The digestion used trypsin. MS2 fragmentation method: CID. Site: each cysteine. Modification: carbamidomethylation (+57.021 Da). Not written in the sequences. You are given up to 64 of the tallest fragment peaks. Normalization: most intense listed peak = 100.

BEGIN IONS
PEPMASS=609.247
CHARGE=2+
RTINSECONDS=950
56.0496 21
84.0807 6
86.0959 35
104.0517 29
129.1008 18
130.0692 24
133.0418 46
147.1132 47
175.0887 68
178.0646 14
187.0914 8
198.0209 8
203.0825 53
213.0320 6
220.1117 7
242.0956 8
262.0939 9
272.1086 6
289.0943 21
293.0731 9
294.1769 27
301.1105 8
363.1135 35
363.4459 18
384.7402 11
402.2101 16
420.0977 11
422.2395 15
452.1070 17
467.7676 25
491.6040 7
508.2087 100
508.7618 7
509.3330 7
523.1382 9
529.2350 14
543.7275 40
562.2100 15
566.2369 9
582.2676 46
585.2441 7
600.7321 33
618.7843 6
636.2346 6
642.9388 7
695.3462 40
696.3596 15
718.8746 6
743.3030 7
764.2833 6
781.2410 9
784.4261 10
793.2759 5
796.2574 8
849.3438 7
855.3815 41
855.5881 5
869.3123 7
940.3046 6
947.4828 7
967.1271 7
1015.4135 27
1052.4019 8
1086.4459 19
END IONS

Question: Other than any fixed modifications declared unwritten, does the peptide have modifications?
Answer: No, none to report.

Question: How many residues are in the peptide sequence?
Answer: 9 residues in total.

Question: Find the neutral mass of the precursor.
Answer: Subtract 1.00728 from the m/z and multiply the result by 2: 1216.479 Da.

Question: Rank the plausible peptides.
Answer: MACCLCQFK
Conf.: 0.99

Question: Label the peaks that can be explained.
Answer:
  147.1132 y1 +K
  294.1769 y2 +F
  422.2395 y3 +Q
  582.2676 y4 +C
  695.3462 y5 +L
  855.3815 y6 +C
  1015.4135 y7 +C
  508.2087 y7 2+
  1086.4459 y8 +A
  543.7275 y8 2+
  203.0825 b2 +MA
  363.1135 b3 +C
  523.1382 b4 +C
  636.2346 b5 +L
  796.2574 b6 +C
  129.1008 y1-H2O
  175.0887 a2
  600.7321 parent-NH3 2+
  289.0943 CQ internal
  562.2100 CLCQ internal
  84.0807 immonium K-NH3
  86.0959 immonium L/I
  104.0517 immonium M
  133.0418 immonium C(cam)

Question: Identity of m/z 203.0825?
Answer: m/z 203.0825 corresponds to b2, i.e. the first 2 residues (MA), charge 1+.

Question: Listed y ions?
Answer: y1, y2, y3, y4, y5, y6, y7 and y8.

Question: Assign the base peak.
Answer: That's y7 2+ at m/z 508.2087, in other words the last 7 residues (CCLCQFK), charge 2+.

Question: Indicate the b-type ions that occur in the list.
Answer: b2, b3, b4, b5 and b6.